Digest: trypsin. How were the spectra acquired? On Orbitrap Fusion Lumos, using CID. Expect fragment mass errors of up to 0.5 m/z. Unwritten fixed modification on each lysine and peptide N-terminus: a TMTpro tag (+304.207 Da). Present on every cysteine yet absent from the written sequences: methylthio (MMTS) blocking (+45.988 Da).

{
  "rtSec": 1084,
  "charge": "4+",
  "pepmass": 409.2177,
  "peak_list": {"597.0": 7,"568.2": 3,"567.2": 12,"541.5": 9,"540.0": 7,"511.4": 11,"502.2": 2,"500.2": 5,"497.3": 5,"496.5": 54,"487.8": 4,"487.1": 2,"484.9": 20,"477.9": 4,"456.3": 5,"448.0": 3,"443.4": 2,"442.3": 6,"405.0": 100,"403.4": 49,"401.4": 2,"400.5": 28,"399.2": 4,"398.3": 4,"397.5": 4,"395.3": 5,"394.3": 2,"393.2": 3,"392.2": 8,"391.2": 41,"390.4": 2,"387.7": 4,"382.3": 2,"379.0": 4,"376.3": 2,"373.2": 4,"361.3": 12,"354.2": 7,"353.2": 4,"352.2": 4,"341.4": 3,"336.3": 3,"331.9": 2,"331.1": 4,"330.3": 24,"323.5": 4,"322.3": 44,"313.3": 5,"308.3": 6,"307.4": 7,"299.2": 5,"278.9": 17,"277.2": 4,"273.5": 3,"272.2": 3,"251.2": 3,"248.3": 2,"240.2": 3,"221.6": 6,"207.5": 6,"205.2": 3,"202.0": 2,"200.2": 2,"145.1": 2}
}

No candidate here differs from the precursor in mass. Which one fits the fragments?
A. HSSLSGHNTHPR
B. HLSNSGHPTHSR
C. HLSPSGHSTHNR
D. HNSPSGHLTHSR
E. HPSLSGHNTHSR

D fits best.

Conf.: 0.98
Ions assigned: 500.2 (y4) | 496.5 (y9++) | 442.3 (b1) | 278.9 (b2++) | 322.3 (b3++) | 511.4 (b7++) | 405.0 (p-H2O++++) | 443.4 (b1 isotope)